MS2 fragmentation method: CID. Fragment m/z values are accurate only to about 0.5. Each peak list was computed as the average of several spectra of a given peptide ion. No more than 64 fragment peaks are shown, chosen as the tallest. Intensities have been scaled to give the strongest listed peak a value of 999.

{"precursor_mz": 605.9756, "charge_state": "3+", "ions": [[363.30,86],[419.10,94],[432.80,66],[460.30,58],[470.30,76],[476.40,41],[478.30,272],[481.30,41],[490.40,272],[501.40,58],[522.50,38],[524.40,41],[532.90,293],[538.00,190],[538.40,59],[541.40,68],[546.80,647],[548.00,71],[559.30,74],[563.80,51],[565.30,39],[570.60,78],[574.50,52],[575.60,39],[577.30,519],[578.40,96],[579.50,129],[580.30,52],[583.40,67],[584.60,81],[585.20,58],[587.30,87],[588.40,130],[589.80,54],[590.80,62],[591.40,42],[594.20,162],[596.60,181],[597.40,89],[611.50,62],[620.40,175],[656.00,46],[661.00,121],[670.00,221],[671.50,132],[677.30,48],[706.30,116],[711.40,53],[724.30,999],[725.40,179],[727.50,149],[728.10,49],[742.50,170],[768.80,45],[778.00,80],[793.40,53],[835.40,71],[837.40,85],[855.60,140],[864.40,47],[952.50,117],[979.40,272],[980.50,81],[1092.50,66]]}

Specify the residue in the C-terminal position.
It is lysine (K).

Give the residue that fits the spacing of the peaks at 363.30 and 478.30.
Observed difference: 115.00. Matching residue: aspartate (D). Residue mass: 115.03.

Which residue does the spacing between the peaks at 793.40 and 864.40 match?
Peak-to-peak difference 71.00; matches alanine (A), residue mass 71.04.

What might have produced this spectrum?
VHNILSEADIFVDTDK (prob. 0.99)

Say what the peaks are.
363.30,y3
478.30,y4
724.30,y6
837.40,y7
952.50,y8
793.40,b7
864.40,b8
432.80,b8²⁺
979.40,b9
490.40,b9²⁺
1092.50,b10
546.80,b10²⁺
670.00,b12²⁺
727.50,b13²⁺
778.00,b14²⁺
835.40,b15²⁺
706.30,y6-H2O
538.00,b10-H2O²⁺
661.00,b12-H2O²⁺
577.30,y5 or b5
620.40,y11²⁺ or b11²⁺
725.40,y6+i
980.50,b9+i